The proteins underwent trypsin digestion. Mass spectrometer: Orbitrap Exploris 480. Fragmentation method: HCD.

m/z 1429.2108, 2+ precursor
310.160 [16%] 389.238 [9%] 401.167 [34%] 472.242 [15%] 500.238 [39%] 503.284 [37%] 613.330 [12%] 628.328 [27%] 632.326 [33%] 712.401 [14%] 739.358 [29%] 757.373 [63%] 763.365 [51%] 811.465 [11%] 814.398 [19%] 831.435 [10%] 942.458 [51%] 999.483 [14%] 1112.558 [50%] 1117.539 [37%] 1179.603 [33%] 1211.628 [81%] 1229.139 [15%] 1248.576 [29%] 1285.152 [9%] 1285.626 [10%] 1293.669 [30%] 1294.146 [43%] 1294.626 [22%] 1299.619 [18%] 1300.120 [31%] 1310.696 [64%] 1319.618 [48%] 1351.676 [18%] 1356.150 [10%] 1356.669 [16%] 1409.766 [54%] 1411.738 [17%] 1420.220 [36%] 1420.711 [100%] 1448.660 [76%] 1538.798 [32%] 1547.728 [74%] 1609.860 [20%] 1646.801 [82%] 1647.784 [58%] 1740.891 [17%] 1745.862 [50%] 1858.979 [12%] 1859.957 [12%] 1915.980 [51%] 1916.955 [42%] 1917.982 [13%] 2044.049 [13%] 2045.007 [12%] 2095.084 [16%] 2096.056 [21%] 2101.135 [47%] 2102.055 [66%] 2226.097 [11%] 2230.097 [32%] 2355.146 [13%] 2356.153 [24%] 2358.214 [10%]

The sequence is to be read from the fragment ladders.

The precursor sits at m/z 1429.2108 with charge 2+, so the neutral mass is 2856.407 Da.

From the C-terminus, the y series, with water plus one proton (19.018) as its origin:
y? 389.238: +370.220 = residues not identified by this step
y? 503.284: +114.046 = N
y? 632.326: +129.042 = E
y? 763.365: +131.039 = M
y? 1117.539: +354.174 = K(+226.08)
y? 1248.576: +131.037 = M
y? 1319.618: +71.042 = A
y? 1448.660: +129.042 = E
y? 1547.728: +99.068 = V
y? 1646.801: +99.073 = V
y? 1745.862: +99.061 = V
y? 1915.980: +170.118 = possibly A + V, or G + L/I
y? 2044.049: +128.069 = Q
y? 2230.097: +186.048 = possibly A + D, or E + G
MH+ - last y ion: 627.32 = residues not identified by this step

b ladder (N-terminus first), start = proton (1.007):
b? 401.167: +400.160 = residues not identified by this step
b? 500.238: +99.071 = V
b? 628.328: +128.090 = K
b? 757.373: +129.045 = E
b? 814.398: +57.025 = G
b? 942.458: +128.060 = Q
b? 999.483: +57.025 = G
b? 1112.558: +113.075 = L/I
b? 1211.628: +99.070 = V
b? 1310.696: +99.068 = V
b? 1409.766: +99.070 = V
b? 1538.798: +129.032 = E
b? 1740.891: +202.093 = possibly A + M, or T + T
b? 2226.097: +485.206 = residues not identified by this step
b? 2355.146: +129.049 = E

Combined: <400.160>VKEGQGLVVVEAMK[Biotin]MEN<370.220>. These steps give only the mass of each gap. L = Leu or Ile.

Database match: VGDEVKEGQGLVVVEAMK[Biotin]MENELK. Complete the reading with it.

400.160 Da is VGDE, whose residues add up to 400.159.
370.220 Da is ELK, whose residues add up to 370.222.
Peptide mass: 2856.407 Da (calculated).

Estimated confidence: probable
Peaks accounted for:
ion	m/z
y3	389.238
b4	401.167
a5	472.242
b5	500.238
y4	503.284
b6	628.328
y5	632.326
b7-H2O	739.358
b7	757.373
y6	763.365
b8	814.398
b9	942.458
b10	999.483
b11	1112.558
y7	1117.539
y19 2+	1179.603
b12	1211.628
y20 2+	1229.139
y8	1248.576
y21-NH3 2+	1285.152
y21 2+	1293.669
b22 2+	1299.619
b22 2+ isotope	1300.120
b13	1310.696
y9	1319.618
b23 2+	1356.150
b14	1409.766
precursor-H2O 2+	1420.220
precursor-NH3 2+	1420.711
y10	1448.660
b15	1538.798
y11	1547.728
b16	1609.860
y12	1646.801
b17	1740.891
y13	1745.862
y14	1858.979
y15	1915.980
y16	2044.049
b18	2095.084
b19	2226.097
y18	2230.097
b20	2355.146
b20 isotope	2356.153
y19	2358.214